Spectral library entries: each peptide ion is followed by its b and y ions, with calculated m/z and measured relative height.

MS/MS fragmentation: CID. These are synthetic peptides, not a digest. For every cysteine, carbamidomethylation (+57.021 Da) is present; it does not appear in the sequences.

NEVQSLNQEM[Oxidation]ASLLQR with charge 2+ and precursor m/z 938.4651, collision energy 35
303.178 (12) (y2),
343.161 (15) (b3),
416.262 (40) (y3),
471.220 (6) (b4),
529.346 (32) (y4),
558.252 (6) (b5),
616.378 (42) (y5),
671.336 (13) (b6),
687.415 (30) (y6),
703.359 (3) (y12^2),
767.388 (30) (y13^2),
785.379 (9) (b7),
816.922 (38) (y14^2),
834.450 (26) (y7),
881.444 (3) (y15^2),
913.437 (13) (b8),
963.493 (34) (y8),
1042.480 (9) (b9),
1091.551 (30) (y9),
1189.515 (15) (b10),
1205.594 (100) (y10),
1260.552 (16) (b11),
1318.678 (20) (y11),
1347.584 (13) (b12),
1405.710 (56) (y12),
1460.669 (18) (b13),
1533.769 (18) (y13),
1573.753 (15) (b14),
1632.837 (2) (y14),
1701.811 (11) (b15)

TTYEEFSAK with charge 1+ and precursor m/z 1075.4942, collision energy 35
305.182 (9) (y3),
366.166 (2) (b3),
452.250 (100) (y4),
495.209 (13) (b4),
581.293 (89) (y5),
624.251 (31) (b5),
710.336 (48) (y6),
771.320 (22) (b6),
858.352 (16) (b7),
873.399 (82) (y7),
929.389 (20) (b8),
974.447 (11) (y8)

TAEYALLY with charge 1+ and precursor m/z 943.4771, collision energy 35
465.198 (2) (b4),
536.235 (7) (b5),
642.350 (2) (y5),
649.319 (39) (b6),
762.403 (100) (b7),
771.392 (2) (y6)

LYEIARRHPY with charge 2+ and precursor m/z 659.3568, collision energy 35
277.155 (19) (b2),
279.134 (84) (y2),
364.701 (2) (y5^2),
373.713 (3) (b6^2),
400.220 (5) (y6^2),
406.197 (17) (b3),
416.193 (17) (y3),
451.764 (26) (b7^2),
456.762 (100) (y7^2),
519.281 (6) (b4),
520.293 (90) (b8^2),
521.283 (19) (y8^2),
568.820 (42) (b9^2),
572.294 (35) (y4),
590.318 (6) (b5),
602.815 (10) (y9^2),
728.395 (7) (y5),
746.420 (32) (b6),
799.432 (6) (y6),
902.521 (68) (b7),
912.516 (1) (y7),
1039.580 (5) (b8),
1041.559 (6) (y8)

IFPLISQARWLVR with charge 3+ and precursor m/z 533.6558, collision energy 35
261.160 (9) (b2),
508.293 (2) (y8^2),
564.835 (2) (y9^2),
621.378 (1) (y10^2),
669.904 (100) (y11^2)

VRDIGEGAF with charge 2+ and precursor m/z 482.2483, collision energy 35
166.086 (41) (y1),
237.123 (3) (y2),
294.145 (8) (y3),
364.190 (7) (b7^2),
371.204 (10) (b3),
399.709 (49) (b8^2),
423.187 (2) (y4),
541.309 (3) (b5),
593.293 (4) (y6),
670.352 (19) (b6),
727.373 (16) (b7),
798.410 (100) (b8)

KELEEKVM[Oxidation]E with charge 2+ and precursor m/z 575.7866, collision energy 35
258.145 (14) (b2),
295.096 (43) (y2),
371.229 (11) (b3),
394.164 (21) (y3),
447.218 (7) (y7^2),
500.271 (29) (b4),
502.260 (43) (b8^2),
511.739 (46) (y8^2),
522.259 (29) (y4),
629.314 (21) (b5),
651.302 (46) (y5),
757.409 (32) (b6),
780.344 (36) (y6),
856.477 (43) (b7),
893.428 (100) (y7),
1022.471 (96) (y8)

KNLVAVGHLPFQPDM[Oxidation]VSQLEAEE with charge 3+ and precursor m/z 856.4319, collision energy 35
277.103 (2) (y2),
341.716 (2) (b7^2),
348.140 (7) (y3),
410.245 (1) (b8^2),
455.298 (2) (b4),
466.787 (3) (b9^2),
477.183 (5) (y4),
515.314 (2) (b10^2),
526.335 (2) (b5),
588.848 (25) (b11^2),
590.267 (9) (y5),
625.403 (6) (b6),
652.877 (86) (b12^2),
682.425 (2) (b7),
701.404 (4) (b13^2),
718.325 (7) (y6),
758.917 (13) (b14^2),
805.357 (16) (y7),
819.484 (5) (b8),
832.435 (8) (b15^2),
881.969 (45) (b16^2),
904.426 (3) (y8),
925.485 (15) (b17^2),
932.568 (4) (b9),
943.435 (2) (y16^2),
971.946 (6) (y17^2),
989.514 (43) (b18^2),
1021.480 (7) (y18^2),
1046.056 (58) (b19^2),
1051.461 (2) (y9),
1056.999 (10) (y19^2),
1106.533 (1) (y20^2),
1110.578 (100) (b20^2),
1146.096 (78) (b21^2),
1163.075 (5) (y21^2),
1166.488 (2) (y10),
1176.689 (4) (b11),
1210.618 (48) (b22^2),
1220.097 (4) (y22^2),
1263.541 (25) (y11),
1304.747 (1) (b12),
1391.599 (4) (y12)